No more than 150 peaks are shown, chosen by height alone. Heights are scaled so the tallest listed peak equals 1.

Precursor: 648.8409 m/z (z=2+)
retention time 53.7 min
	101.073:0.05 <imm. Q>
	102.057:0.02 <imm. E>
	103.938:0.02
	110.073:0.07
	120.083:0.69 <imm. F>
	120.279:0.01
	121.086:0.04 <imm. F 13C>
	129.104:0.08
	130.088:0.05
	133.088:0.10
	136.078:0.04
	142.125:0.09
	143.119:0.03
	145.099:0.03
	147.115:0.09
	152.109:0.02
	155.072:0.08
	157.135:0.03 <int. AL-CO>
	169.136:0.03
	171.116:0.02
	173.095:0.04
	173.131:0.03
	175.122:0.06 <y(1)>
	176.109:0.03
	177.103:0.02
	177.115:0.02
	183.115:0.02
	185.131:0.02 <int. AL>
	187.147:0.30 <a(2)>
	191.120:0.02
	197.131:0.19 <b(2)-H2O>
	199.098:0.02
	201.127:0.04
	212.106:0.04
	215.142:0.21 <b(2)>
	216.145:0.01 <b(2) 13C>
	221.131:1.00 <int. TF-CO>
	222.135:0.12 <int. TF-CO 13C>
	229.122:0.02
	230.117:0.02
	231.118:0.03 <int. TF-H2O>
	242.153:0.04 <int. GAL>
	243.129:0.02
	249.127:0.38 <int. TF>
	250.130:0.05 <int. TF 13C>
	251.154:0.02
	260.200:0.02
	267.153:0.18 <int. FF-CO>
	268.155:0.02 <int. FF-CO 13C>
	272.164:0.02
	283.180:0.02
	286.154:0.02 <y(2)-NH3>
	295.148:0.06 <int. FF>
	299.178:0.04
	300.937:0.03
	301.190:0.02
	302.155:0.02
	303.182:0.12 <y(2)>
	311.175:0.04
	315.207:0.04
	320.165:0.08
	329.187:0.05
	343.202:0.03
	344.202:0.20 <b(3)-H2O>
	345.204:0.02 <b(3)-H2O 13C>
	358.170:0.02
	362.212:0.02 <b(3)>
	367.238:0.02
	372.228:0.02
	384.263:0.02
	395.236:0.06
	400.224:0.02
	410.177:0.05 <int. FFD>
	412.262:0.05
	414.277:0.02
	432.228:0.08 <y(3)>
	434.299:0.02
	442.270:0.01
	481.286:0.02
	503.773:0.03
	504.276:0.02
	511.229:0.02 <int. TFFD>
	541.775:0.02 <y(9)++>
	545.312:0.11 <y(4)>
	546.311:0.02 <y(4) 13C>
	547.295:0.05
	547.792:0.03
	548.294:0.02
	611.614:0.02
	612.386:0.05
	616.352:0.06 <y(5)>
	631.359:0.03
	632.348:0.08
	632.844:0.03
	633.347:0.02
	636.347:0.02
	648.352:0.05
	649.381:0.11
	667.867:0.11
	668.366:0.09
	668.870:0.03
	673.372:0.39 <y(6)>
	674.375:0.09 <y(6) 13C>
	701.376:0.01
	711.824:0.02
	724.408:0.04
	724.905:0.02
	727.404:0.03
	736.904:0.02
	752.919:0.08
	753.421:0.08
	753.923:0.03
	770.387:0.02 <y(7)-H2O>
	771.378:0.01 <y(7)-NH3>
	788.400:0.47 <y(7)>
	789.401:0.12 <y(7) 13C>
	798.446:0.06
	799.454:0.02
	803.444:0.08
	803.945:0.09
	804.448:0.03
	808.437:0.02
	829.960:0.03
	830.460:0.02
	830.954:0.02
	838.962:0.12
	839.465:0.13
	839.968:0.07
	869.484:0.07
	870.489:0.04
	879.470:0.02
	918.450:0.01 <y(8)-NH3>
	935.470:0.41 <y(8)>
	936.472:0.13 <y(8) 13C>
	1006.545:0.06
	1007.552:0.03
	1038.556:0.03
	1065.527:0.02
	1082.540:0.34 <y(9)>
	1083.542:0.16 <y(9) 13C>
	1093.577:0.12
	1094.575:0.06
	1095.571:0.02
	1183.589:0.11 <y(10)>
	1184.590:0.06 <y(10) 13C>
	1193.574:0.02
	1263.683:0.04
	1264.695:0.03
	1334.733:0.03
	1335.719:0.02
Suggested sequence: ITFFDGALEQR
How sure: high
PTMs: none
Matched intensity: 61%
Bonds covered: 10 of 10
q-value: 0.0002
Order not fixed by the main ion series: none

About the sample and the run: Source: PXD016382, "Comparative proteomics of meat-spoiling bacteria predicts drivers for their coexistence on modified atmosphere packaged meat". Sample conditions: material: bacterial cells; medium: meat simulation medium; time: exponential growth phase. Protein digestion was performed with trypsin. Instrument: Q Exactive HF-X, HCD.